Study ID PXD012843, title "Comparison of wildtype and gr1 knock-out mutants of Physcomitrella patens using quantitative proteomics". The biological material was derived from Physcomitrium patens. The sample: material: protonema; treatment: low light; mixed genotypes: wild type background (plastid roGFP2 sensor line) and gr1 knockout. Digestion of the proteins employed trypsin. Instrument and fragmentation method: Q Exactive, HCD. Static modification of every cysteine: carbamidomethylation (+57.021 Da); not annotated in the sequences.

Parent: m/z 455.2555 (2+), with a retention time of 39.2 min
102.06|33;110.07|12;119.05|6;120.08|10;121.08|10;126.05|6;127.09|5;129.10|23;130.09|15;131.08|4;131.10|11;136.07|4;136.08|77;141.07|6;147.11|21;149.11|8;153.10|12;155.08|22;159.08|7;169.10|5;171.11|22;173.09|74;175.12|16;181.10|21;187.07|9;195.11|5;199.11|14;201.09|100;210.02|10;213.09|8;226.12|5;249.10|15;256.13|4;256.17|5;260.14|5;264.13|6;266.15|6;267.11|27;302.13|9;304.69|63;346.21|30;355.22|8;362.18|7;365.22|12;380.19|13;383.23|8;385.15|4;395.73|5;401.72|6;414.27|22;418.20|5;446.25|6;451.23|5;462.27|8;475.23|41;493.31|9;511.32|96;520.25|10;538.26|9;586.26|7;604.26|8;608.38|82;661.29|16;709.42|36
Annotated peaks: 147.11 is y1 +K | 414.27 is y4 +PAV | 511.32 is y5 +P | 256.17 is y5 2+ | 608.38 is y6 +P | 304.69 is y6 2+ | 709.42 is y7 +T | 355.22 is y7 2+ | 201.09 is b2 +AE | 302.13 is b3 +T | 129.10 is y1-H2O | 130.09 is y1-NH3 | 346.21 is y7-H2O 2+ | 173.09 is a2 | 446.25 is prec-H2O 2+ | 169.10 is int PA | 171.11 is int AV | 181.10 is int TP-H2O | 195.11 is int PP | 199.11 is int TP | 266.15 is int PPA | 365.22 is int PPAV | 462.27 is int PPPAV | 102.06 is imm(E)
Best hit: AETPPPAVK
Match probability: 0.99
PTMs: none | Theoretical neutral mass: 908.4967 Da | Error: -0.3 ppm | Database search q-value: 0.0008 | Protein: Legume lectin domain-containing protein (LOC112279185, A9SGF7) | Position in protein: 24-32 | Observed mass: 908.496 Da | Specificity: one end was not made by the enzyme | Residues the ladder does not order: A1-E2, P6-V8